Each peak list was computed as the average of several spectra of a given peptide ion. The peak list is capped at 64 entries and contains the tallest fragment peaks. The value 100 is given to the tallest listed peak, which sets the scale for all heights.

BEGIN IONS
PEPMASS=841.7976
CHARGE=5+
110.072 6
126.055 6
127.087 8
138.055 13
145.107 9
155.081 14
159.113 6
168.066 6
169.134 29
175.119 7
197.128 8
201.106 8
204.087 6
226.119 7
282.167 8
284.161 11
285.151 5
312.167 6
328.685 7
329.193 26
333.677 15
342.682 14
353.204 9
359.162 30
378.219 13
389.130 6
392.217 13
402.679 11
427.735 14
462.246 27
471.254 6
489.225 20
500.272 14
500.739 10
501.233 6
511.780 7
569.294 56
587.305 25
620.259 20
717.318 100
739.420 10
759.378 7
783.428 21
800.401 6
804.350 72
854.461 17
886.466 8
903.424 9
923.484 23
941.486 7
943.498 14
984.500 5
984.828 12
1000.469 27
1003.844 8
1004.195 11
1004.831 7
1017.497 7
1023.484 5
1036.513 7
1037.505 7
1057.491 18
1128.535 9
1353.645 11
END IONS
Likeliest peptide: [iTRAQ4plex]-HAFSPVASVES[Phospho]ASGETLHS[Phospho]PK[iTRAQ4plex]VGQPGAAGPVSPMC[Carbamidomethyl]PGR 0.25; or [iTRAQ4plex]-HAFSPVAS[Phospho]VESASGETLHS[Phospho]PK[iTRAQ4plex]VGQPGAAGPVSPMC[Carbamidomethyl]PGR 0.20; or [iTRAQ4plex]-HAFSPVASVESAS[Phospho]GETLHS[Phospho]PK[iTRAQ4plex]VGQPGAAGPVSPMC[Carbamidomethyl]PGR 0.20; or [iTRAQ4plex]-HAFSPVASVESASGET[Phospho]LHS[Phospho]PK[iTRAQ4plex]VGQPGAAGPVSPMC[Carbamidomethyl]PGR 0.10
Fragment assignments (first sequence):
mz,ion
717.318,y6+
804.350,y7+
569.294,b4-H2O+
359.162,y6++
169.134,int PV-CO
1000.469,y9+
462.246,b8-H2O++
329.193,y3+
587.305,b4+
923.484,b8-H2O+
783.428,b6+
489.225,y4+
620.259,y5+
1057.491,y10+
854.461,b7+
333.677,b5-H2O++
155.081,int PG
500.272,b3+
427.735,b7++
342.682,b5++
392.217,b6++
284.161,int SPV
1353.645,y14+
402.679,y7++
500.739,y9++
903.424,y8+
1128.535,y11+
353.204,b2+
145.107,intact tag
282.167,b1+
197.128,int PV
127.087,int PG-CO
511.780,b9-H2O++
941.486,b8+
175.119,y1+
226.119,int QP
501.233,y9++ M+1
389.130,int PMC[Carbamidomethyl]
312.167,y3-NH3+
471.254,b8++
110.072,imm H
285.151,b4-H2O++

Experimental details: The biological source of the sample is Mus musculus. Method used for fragmentation: HCD.